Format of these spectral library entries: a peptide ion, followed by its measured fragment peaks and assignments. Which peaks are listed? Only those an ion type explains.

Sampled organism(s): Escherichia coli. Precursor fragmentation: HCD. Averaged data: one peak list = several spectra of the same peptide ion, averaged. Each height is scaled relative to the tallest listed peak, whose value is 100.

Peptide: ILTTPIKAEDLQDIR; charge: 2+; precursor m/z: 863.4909
productMz=175.1210 | RelativeIntensity=32 | annotation=y1; productMz=183.1506 | RelativeIntensity=9 | annotation=internal-PI-28; productMz=199.1822 | RelativeIntensity=25 | annotation=a2;
productMz=211.1458 | RelativeIntensity=9 | annotation=internal-PI; productMz=227.1771 | RelativeIntensity=30 | annotation=b2; productMz=288.2052 | RelativeIntensity=100 | annotation=y2;
productMz=310.2150 | RelativeIntensity=11 | annotation=b3-18; productMz=328.2264 | RelativeIntensity=12 | annotation=b3; productMz=339.2422 | RelativeIntensity=14 | annotation=internal-PIK;
productMz=403.2339 | RelativeIntensity=7 | annotation=y3; productMz=411.2632 | RelativeIntensity=20 | annotation=b4-18; productMz=544.2960 | RelativeIntensity=12 | annotation=y9^2;
productMz=644.3773 | RelativeIntensity=26 | annotation=y5; productMz=649.3638 | RelativeIntensity=42 | annotation=y11^2; productMz=699.8870 | RelativeIntensity=17 | annotation=y12^2;
productMz=750.4130 | RelativeIntensity=18 | annotation=y13^2; productMz=759.4067 | RelativeIntensity=8 | annotation=y6; productMz=806.9556 | RelativeIntensity=12 | annotation=y14^2;
productMz=888.4482 | RelativeIntensity=13 | annotation=y7; productMz=1082.6177 | RelativeIntensity=10 | annotation=b10; productMz=1087.5828 | RelativeIntensity=24 | annotation=y9;
productMz=1200.6653 | RelativeIntensity=8 | annotation=y10; productMz=1297.7218 | RelativeIntensity=78 | annotation=y11; productMz=1398.7727 | RelativeIntensity=10 | annotation=y12;
productMz=1438.7885 | RelativeIntensity=24 | annotation=b13; productMz=1499.8185 | RelativeIntensity=14 | annotation=y13
Posterior probability: 99%

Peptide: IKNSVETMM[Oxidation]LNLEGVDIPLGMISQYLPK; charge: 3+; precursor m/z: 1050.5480
productMz=129.1025 | RelativeIntensity=44 | annotation=y1-18; productMz=136.0754 | RelativeIntensity=6 | annotation=imm(Y); productMz=147.1126 | RelativeIntensity=10 | annotation=y1;
productMz=157.0968 | RelativeIntensity=6 | annotation=internal-GV; productMz=201.1237 | RelativeIntensity=8 | annotation=internal-IS; productMz=226.1552 | RelativeIntensity=8 | annotation=y2-18;
productMz=242.1856 | RelativeIntensity=7 | annotation=b2; productMz=244.1654 | RelativeIntensity=53 | annotation=y2; productMz=268.1655 | RelativeIntensity=20 | annotation=internal-PLG;
productMz=272.1241 | RelativeIntensity=12 | annotation=internal-GVD; productMz=300.1548 | RelativeIntensity=7 | annotation=internal-LEG; productMz=301.1515 | RelativeIntensity=5 | annotation=internal-NSV;
productMz=356.2293 | RelativeIntensity=5 | annotation=b3; productMz=357.1757 | RelativeIntensity=5 | annotation=internal-NLE; productMz=357.2507 | RelativeIntensity=11 | annotation=y3;
productMz=379.1607 | RelativeIntensity=10 | annotation=internal-SQY; productMz=401.1665 | RelativeIntensity=11 | annotation=internal-EGVD; productMz=429.2462 | RelativeIntensity=6 | annotation=internal-KNSV;
productMz=520.3116 | RelativeIntensity=8 | annotation=y4; productMz=524.3175 | RelativeIntensity=5 | annotation=b5-18; productMz=542.3295 | RelativeIntensity=7 | annotation=b5;
productMz=623.8488 | RelativeIntensity=9 | annotation=y11^2; productMz=639.3148 | RelativeIntensity=6 | annotation=b11^2; productMz=648.3730 | RelativeIntensity=6 | annotation=y5;
productMz=671.3726 | RelativeIntensity=8 | annotation=b6; productMz=735.4084 | RelativeIntensity=17 | annotation=y6; productMz=848.4878 | RelativeIntensity=12 | annotation=y7;
productMz=903.4626 | RelativeIntensity=6 | annotation=b8; productMz=979.5301 | RelativeIntensity=7 | annotation=y8; productMz=986.4957 | RelativeIntensity=6 | annotation=b9-64;
productMz=1036.5498 | RelativeIntensity=32 | annotation=y9; productMz=1149.6202 | RelativeIntensity=10 | annotation=y10; productMz=1163.5862 | RelativeIntensity=9 | annotation=b10;
productMz=1246.6869 | RelativeIntensity=100 | annotation=y11; productMz=1277.6202 | RelativeIntensity=7 | annotation=b11; productMz=1390.7054 | RelativeIntensity=8 | annotation=b12;
productMz=1474.8107 | RelativeIntensity=7 | annotation=y13
Posterior probability: 85%
Could also be: IKNSVETM[Oxidation]MLNLEGVDIPLGMISQYLPK (15%)

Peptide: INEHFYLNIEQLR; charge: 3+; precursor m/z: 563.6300
productMz=101.0717 | RelativeIntensity=20 | annotation=imm(Q); productMz=102.0552 | RelativeIntensity=12 | annotation=imm(E); productMz=110.0719 | RelativeIntensity=44 | annotation=imm(H);
productMz=120.0808 | RelativeIntensity=68 | annotation=imm(F); productMz=136.0757 | RelativeIntensity=100 | annotation=imm(Y); productMz=158.0922 | RelativeIntensity=12 | annotation=y1-17;
productMz=175.1191 | RelativeIntensity=63 | annotation=y1; productMz=273.1598 | RelativeIntensity=19 | annotation=y4^2; productMz=288.2024 | RelativeIntensity=10 | annotation=y2;
productMz=416.2605 | RelativeIntensity=26 | annotation=y3; productMz=527.2887 | RelativeIntensity=6 | annotation=y4-18; productMz=545.3050 | RelativeIntensity=60 | annotation=y4;
productMz=641.3013 | RelativeIntensity=10 | annotation=b5; productMz=658.3901 | RelativeIntensity=23 | annotation=y5; productMz=755.4020 | RelativeIntensity=9 | annotation=y6-17;
productMz=772.4317 | RelativeIntensity=21 | annotation=y6
Posterior probability: 99%